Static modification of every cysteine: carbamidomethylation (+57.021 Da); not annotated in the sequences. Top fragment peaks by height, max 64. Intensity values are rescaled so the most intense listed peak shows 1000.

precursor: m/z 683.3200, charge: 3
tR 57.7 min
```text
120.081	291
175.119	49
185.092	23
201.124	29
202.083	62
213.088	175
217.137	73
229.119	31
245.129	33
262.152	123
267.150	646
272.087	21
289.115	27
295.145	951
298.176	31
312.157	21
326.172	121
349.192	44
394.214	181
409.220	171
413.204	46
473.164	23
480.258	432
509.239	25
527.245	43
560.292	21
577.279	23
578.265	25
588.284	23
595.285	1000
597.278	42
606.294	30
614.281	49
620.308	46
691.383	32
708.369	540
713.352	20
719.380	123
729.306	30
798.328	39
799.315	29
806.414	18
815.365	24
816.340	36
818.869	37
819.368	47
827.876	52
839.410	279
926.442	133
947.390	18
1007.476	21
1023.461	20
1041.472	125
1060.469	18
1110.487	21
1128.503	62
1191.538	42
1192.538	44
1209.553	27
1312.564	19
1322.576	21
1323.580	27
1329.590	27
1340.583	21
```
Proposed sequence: FFVPDISNSN[Deamidated]SMIDAFSR (almost certain)
Chemical formula: C91H134N22O30S; Monoisotopic mass: 2046.9357 Da; Share of listed intensity explained: 90%; Protein: Calcium-activated chloride channel regulator 2 (CLCA2, Q9UQC9); Taxon: Homo sapiens; Observed mass: 2046.938 Da; Order taken from the database: P4-D5
Peak assignments: 595.285 [y5], 295.145 [b2], 267.150 [a2], 708.369 [y6], 480.258 [y4], 120.081 [immonium F], 839.410 [y7], 394.214 [b3], 213.088 [int PD], 409.220 [y3], 926.442 [y8], 1041.472 [y9], 262.152 [y2], 719.380 [b6], 326.172 [int PDI], 202.083 [int SN], 1128.503 [y10], 827.876 [y15^2], 175.119 [y1], 614.281 [int PDISNS], 819.368 [y15-NH3^2], 413.204 [int PDIS], 1192.538 [b11-H2O 13C], 527.245 [int PDISN], 1191.538 [b11-H2O], 818.869 [y15-H2O^2], 691.383 [a6], 229.119 [int DI], 606.294 [b5], 201.124 [int IS], 289.115 [int SNS], 1323.580 [b12-H2O 13C], 1209.553 [b11], 588.284 [b5-H2O], 577.279 [y5-H2O], 185.092 [int PD-CO], 1110.487 [y10-H2O], 1322.576 [b12-H2O], 1340.583 [b12], 312.157 [int VPD], 1023.461 [y9-H2O], 806.414 [b7]

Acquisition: The sample was sourced from Homo sapiens. Digestion: trypsin. Fragment ions were generated by HCD.